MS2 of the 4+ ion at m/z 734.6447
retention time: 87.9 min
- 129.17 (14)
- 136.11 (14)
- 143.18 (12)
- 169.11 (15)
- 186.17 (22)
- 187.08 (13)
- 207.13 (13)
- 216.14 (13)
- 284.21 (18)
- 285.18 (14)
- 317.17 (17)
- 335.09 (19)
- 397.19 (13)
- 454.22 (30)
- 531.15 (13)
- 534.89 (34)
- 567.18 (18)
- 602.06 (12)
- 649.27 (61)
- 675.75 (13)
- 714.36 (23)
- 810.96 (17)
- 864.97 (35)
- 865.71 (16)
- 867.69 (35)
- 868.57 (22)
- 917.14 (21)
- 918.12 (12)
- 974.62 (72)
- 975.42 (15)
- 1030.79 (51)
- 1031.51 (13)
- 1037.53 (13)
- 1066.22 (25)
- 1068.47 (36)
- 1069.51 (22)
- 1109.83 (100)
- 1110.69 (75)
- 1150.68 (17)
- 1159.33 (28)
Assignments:
y3 +AAR 317.17
y4 +H 454.22
y5 +I 567.18
y5++ 284.21
y6 +F 714.36
y10 1068.47
y10++ 534.89
y15++ 810.96
y16++ +L 867.69
y17++ +V 917.14
y19++ +LN 1030.79
y20++ +A 1066.22
y21++ +S 1109.83
y22++ +V 1159.33
b2 +AG 129.17
b3 +S 216.14
b6-NH3 531.15
b14-H2O++ 649.27
b21-H2O++ 1031.51
a4 335.09
y10 isotope 1069.51
Possible identities:
* AGSFANAVSALNVLRPGEIPDAAFIHAAR (confidence 99%)
Mods: none
Elemental formula: C131H207N39O38
Theoretical neutral mass: 2934.5464 Da
Mass error: +1.1 ppm
Share of listed intensity explained: 59%
Bond coverage: 14 of 28
Protein match: GCF C-terminal domain-containing protein (paxbp1.S, A0A974HVA7)
Protein's organism: Xenopus laevis
Stretches of unproven order: A1-G2, F4-A7, L11-N12, R15-I19, P20-A23, A27-R29

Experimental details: Source organism: Xenopus laevis. Experimental condition: material: egg extract; extract: biotinylated H3.3 N-terminal tail peptide pull-down, streptavidin beads. The peptides result from digestion with trypsin. Acquisition details: instrument Orbitrap Fusion, fragmentation HCD. Fragment tolerance: 0.5 m/z.